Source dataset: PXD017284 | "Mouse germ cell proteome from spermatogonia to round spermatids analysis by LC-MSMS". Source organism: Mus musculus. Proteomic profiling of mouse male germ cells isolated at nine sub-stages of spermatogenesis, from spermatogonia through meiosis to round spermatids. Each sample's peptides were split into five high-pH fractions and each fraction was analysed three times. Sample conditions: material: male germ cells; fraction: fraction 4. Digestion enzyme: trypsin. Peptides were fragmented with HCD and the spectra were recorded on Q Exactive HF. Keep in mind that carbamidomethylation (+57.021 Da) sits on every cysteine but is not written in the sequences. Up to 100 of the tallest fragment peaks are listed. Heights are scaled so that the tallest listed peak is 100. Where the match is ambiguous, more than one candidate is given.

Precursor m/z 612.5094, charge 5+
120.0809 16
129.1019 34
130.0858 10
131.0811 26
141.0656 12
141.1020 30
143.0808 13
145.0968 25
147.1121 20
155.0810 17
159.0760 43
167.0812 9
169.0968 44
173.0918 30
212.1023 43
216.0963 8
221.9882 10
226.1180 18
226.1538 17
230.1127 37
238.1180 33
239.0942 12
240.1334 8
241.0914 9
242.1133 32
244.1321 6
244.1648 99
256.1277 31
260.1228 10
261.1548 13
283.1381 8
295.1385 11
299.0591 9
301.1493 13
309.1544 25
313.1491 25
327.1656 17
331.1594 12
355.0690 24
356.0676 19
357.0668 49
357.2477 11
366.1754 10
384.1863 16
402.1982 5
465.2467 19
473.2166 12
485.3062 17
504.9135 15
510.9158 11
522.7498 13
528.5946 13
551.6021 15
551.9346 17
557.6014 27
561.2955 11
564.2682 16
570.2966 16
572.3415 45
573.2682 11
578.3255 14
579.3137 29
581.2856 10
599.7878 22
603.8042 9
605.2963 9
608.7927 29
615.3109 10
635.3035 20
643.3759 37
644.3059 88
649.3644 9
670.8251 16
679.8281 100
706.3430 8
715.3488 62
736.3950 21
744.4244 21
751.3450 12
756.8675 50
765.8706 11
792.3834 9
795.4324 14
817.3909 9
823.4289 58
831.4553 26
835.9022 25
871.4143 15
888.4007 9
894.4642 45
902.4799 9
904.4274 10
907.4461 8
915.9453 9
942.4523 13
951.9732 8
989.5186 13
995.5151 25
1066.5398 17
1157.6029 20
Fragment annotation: 147.1121 y1 | 244.1648 y2 | 357.2477 y3 | 485.3062 y5 | 572.3415 y6 | 643.3759 y7 | 744.4244 y8 | 831.4553 y9 | 902.4799 y10 | 989.5186 y11 | 1157.6029 y13 | 579.3137 y13++ | 751.3450 b7 | 888.4007 b8 | 473.2166 b9++ | 522.7498 b10++ | 573.2682 b11++ | 608.7927 b12++ | 644.3059 b13++ | 679.8281 b14++ | 715.3488 b15++ | 765.8706 b16++ | 510.9158 b16+++ | 915.9453 b20++ | 129.1019 y1-H2O | 130.0858 y1-NH3 | 226.1538 y2-H2O | 570.2966 y13-H2O++ | 564.2682 b11-H2O++ | 599.7878 b12-H2O++ | 635.3035 b13-H2O++ | 670.8251 b14-H2O++ | 706.3430 b15-H2O++ | 756.8675 b16-H2O++ | 792.3834 b17-H2O++ | 835.9022 b18-H2O++ | 871.4143 b19-H2O++ | 942.4523 b21-H2O++ | 159.0760 a2 | 141.1020 internal-AP-CO | 143.0808 internal-AA | 145.0968 internal-TA-CO | 155.0810 internal-TA-H2O | 169.0968 internal-AP | 173.0918 internal-TA | 212.1023 internal-ASA-H2O | 216.0963 internal-ASG | 230.1127 internal-ASA | 238.1180 internal-PAS-H2O | 240.1334 internal-AAP | 242.1133 internal-TAS-H2O | 256.1277 internal-PAS | 260.1228 internal-TAS | 301.1493 internal-ASAA | 327.1656 internal-APAS | 331.1594 internal-ATAS
Top hit: EGSRPSHHGVTAAAATASAAAPASASTASGALPK
Probability correct: 99%
Other possibilities: none found
Matched intensity: 66%
Bond coverage: 22 of 33
Source protein: RIKEN cDNA 8030474K03 gene (8030474K03Rik, E9Q4Y8)
Residues the ladder does not order: E1-H7, A17-A20, P22-A23, G30-A31